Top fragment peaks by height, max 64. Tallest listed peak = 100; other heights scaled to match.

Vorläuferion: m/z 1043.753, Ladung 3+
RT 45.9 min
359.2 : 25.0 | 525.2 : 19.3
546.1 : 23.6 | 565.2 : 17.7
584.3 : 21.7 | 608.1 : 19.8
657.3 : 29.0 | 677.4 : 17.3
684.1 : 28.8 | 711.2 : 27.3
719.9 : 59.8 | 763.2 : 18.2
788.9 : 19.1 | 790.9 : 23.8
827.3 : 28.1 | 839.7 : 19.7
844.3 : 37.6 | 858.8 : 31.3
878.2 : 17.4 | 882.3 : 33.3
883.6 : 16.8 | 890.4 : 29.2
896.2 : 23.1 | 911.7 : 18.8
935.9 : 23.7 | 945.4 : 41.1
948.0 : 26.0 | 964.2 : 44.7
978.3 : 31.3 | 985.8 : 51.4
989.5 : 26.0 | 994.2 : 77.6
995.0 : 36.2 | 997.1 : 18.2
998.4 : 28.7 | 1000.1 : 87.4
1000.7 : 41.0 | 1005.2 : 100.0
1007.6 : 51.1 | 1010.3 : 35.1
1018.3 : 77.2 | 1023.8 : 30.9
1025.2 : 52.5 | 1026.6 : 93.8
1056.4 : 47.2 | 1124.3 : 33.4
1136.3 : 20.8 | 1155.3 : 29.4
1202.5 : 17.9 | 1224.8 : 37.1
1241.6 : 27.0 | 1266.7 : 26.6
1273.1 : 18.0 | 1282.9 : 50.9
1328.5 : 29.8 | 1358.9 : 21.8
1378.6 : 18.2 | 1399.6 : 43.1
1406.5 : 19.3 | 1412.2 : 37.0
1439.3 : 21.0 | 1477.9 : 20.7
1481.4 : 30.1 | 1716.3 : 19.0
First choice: VVTSDDIQC(cam)PSSS(ph)PESSDEFSETQMMR
Estimated probability: 0.55
Runners-up: VVTSDDIQC(cam)PSS(ph)SPESSDEFSETQMMR - 0.25; VVTSDDIQC(cam)PSSSPES(ph)SDEFSETQMMR - 0.05
Positional isomers that this scan does not fully resolve.
Observed mass: 3128.237 Da
Fragment annotation for the leading candidate:
y4+	565.2
y7+ +SET	882.3
y13++	788.9
y16++ +SS(ph)P	964.2
y18++ +PS	1056.4
y19++ +C(cam)	1136.3
b9+	1018.3
b11+ +PS	1202.5
b20++	1124.3
b23++ +SET	1282.9
b26++ +QMM	1477.9
y15-H2O++	911.7
y24-H2O++	1406.5
b13-H2O++	719.9
a4+	359.2
y18-H3PO4++ or y17++	1007.6

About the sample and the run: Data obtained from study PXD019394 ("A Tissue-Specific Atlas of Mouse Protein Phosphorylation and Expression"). Sample source (organism): Mus musculus. Sample details: run type: fraction series; material: testis; extract: phosphopeptides, SCX-IMAC enrichment; fraction: 3. Protein cleavage by trypsin. Fragment spectra were generated by CID and measured on LTQ Orbitrap. MS2 resolution: low (0.5 m/z tolerance).